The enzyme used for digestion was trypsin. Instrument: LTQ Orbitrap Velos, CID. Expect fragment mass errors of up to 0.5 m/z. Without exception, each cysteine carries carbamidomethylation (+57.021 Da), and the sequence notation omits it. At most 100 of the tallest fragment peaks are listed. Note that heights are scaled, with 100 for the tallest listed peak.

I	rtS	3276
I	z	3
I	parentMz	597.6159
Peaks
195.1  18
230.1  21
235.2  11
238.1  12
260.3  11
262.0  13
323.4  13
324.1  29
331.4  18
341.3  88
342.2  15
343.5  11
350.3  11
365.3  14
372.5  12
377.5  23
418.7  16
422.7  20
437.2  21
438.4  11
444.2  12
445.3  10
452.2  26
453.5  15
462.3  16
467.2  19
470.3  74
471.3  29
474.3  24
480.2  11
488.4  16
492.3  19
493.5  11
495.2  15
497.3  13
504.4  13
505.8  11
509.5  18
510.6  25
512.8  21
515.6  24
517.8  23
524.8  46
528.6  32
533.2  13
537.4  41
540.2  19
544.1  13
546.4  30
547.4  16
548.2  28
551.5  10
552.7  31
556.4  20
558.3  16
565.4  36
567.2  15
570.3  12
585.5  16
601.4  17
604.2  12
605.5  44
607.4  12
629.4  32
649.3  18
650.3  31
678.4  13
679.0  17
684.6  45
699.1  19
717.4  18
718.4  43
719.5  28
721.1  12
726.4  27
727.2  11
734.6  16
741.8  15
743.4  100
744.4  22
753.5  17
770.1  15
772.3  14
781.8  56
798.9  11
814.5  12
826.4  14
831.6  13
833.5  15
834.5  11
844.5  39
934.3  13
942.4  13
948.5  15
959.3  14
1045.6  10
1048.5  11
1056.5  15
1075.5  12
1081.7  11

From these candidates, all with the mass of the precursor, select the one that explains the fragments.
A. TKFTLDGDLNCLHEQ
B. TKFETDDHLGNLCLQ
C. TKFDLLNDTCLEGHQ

The answer is C.

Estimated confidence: 99%
Explained peaks:
y3 341.3
y4 470.3
y6 743.4
y7 844.5
y7++ 422.7
y8++ 480.2
y9++ 537.4
y11++ 650.3
y13++ 781.8
b4 492.3
b6 718.4
b9 1048.5
b9++ 524.8
y4-H2O 452.2
y5-H2O 565.4
b8++ or b4-H2O 474.3
y4 isotope 471.3
y6 isotope 744.4